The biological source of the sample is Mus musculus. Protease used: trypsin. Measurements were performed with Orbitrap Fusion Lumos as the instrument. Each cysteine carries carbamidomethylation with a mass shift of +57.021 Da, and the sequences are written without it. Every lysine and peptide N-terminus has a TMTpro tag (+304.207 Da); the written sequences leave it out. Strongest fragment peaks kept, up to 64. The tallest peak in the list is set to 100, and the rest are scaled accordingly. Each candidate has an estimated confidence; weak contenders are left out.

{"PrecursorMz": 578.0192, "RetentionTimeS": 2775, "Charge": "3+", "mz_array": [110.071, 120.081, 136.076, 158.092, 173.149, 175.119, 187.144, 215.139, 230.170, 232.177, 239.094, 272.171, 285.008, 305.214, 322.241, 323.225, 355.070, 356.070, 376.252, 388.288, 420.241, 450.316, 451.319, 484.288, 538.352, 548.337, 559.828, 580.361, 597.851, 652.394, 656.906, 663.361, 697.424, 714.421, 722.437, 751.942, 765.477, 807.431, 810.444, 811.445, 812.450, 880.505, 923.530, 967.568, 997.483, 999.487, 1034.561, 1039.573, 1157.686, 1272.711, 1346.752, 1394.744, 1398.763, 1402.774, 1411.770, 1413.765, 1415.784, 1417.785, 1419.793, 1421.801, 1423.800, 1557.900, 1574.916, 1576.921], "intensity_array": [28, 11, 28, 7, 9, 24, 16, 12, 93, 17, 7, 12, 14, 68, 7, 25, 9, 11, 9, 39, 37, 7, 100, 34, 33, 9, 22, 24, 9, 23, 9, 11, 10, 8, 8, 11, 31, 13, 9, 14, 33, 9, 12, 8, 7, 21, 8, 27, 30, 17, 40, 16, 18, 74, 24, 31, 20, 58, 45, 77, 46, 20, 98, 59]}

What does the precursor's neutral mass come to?
The calculation (m/z − 1.00728) × 3 returns 1731.036 Da.

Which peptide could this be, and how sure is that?
* DKDLNSK (confidence 99%)

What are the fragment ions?
451.319 y1
305.214 intact tag
420.241 b1
484.288 b3²⁺
538.352 y2
765.477 y4
652.394 y3
597.851 b5²⁺
656.906 y6²⁺
880.505 y5
967.568 b3

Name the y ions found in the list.
y1, y2, y3, y4, y5 and y6.